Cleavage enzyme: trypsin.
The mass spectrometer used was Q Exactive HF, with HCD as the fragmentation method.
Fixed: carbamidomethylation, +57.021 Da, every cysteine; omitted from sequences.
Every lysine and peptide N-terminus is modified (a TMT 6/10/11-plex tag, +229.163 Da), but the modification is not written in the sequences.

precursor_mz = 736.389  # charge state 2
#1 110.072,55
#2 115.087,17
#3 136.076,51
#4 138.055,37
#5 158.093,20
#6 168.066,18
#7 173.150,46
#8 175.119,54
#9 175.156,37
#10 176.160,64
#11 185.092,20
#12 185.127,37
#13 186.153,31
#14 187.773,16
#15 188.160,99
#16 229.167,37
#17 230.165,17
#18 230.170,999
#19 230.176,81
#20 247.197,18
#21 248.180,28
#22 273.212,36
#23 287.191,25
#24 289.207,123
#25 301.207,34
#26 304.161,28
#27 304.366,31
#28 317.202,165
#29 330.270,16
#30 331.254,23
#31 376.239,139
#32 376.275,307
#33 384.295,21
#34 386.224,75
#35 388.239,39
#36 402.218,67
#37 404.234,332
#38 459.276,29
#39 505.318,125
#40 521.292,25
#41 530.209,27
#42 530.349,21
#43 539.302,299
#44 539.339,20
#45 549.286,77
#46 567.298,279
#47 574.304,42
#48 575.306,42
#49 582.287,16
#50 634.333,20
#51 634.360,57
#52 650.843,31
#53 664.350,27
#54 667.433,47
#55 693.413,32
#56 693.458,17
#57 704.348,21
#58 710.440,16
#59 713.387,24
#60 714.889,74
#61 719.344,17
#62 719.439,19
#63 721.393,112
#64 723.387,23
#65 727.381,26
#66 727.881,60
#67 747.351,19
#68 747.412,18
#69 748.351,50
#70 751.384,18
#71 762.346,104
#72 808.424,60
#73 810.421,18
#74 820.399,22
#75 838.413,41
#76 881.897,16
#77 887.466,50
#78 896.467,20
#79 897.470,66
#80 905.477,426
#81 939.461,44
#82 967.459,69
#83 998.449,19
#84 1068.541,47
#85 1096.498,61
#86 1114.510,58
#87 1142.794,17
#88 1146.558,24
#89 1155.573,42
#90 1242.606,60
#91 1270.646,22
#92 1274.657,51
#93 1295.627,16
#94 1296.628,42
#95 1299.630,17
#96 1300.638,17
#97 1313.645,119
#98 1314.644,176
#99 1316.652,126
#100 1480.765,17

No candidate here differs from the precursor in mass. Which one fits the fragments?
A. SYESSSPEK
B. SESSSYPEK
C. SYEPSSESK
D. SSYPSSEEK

Best fit: D
Matches among the b and y ions: 6 for A, 6 for B, 4 for C and 16 for D.

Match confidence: 99%
Interpreted peaks:
mz,ion
230.170,tag ion
905.477,y6
404.234,b2
376.275,y1
539.302,a3
567.298,b3
317.202,b1
376.239,a2
505.318,y2
289.207,a1
721.393,y4
549.286,b3-H2O
386.224,b2-H2O
967.459,b7
1096.498,b8
727.881,precursor-NH3++
808.424,y5
634.360,y3
136.076,Y immonium
887.466,y6-H2O
1068.541,y7
939.461,a7
1155.573,y8
838.413,b6
530.209,int PSSEE
664.350,b4
727.381,precursor-H2O++
723.387,a5
820.399,b6-H2O
185.092,int PS
810.421,a6
751.384,b5